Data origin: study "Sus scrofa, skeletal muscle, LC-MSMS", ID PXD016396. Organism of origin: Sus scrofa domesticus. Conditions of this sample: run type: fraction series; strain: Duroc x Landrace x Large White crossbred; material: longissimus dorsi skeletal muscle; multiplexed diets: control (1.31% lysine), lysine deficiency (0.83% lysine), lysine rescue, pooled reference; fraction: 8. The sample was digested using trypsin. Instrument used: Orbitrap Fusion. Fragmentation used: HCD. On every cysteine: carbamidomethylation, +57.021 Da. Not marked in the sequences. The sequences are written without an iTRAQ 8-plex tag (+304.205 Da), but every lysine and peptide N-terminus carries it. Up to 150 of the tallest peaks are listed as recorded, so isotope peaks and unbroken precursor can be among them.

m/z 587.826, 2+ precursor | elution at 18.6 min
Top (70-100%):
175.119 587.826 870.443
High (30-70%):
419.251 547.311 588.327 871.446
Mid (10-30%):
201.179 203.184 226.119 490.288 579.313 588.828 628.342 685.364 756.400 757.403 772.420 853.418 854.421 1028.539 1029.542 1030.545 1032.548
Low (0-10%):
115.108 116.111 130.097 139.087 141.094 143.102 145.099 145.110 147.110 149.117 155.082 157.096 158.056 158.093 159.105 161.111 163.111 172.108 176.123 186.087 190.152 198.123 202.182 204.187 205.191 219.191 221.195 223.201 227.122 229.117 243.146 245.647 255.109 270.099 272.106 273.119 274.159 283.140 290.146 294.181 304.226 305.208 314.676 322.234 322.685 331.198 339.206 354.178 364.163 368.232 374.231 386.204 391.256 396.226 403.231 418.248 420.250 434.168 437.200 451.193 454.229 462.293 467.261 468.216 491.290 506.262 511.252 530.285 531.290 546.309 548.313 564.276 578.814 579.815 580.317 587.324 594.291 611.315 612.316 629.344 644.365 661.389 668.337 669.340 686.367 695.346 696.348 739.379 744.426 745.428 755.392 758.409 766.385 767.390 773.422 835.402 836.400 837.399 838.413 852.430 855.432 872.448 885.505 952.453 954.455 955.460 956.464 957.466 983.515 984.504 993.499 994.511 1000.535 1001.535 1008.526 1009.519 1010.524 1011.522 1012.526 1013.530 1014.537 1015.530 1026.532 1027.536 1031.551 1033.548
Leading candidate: NAGPQIDR [near certain]
Modified residues: only the fixed ones; Monoisotopic mass: 1173.6409 Da; Intensity explained: 52%; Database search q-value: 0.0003
Peak labels:
  115.108 reporter
  116.111 reporter
  155.082 GP internal
  158.093 y1-NH3
  175.119 y1
  176.123 y1 13C
  198.123 PQ-CO internal
  226.119 PQ internal
  227.122 PQ internal 13C
  229.117 ID internal
  273.119 y2-NH3
  283.140 GPQ internal
  290.146 y2
  314.676 y5^2
  354.178 AGPQ internal
  386.204 y3-NH3
  391.256 a1
  396.226 GPQI internal
  403.231 y3
  419.251 b1
  420.250 b1 13C
  454.229 PQID internal
  462.293 a2
  490.288 b2
  491.290 b2 13C
  530.285 b3-NH3
  547.311 b3
  548.313 b3 13C
  578.814 prec-H2O^2
  579.313 prec-NH3^2
  579.815 prec-NH3^2 13C
  580.317 prec-NH3^2 13C2
  587.826 prec^2
  588.327 prec^2 13C
  588.828 prec^2 13C2
  611.315 y5-NH3
  612.316 y5-NH3 13C
  628.342 y5
  629.344 y5 13C
  644.365 b4
  668.337 y6-NH3
  669.340 y6-NH3 13C
  685.364 y6
  686.367 y6 13C
  739.379 y7-NH3
  744.426 a5
  745.428 a5 13C
  755.392 b5-NH3
  756.400 y7
  757.403 y7 13C
  758.409 y7 13C2
  772.420 b5
  773.422 b5 13C
  885.505 b6
  983.515 b7-NH3
  1000.535 b7
  1001.535 b7 13C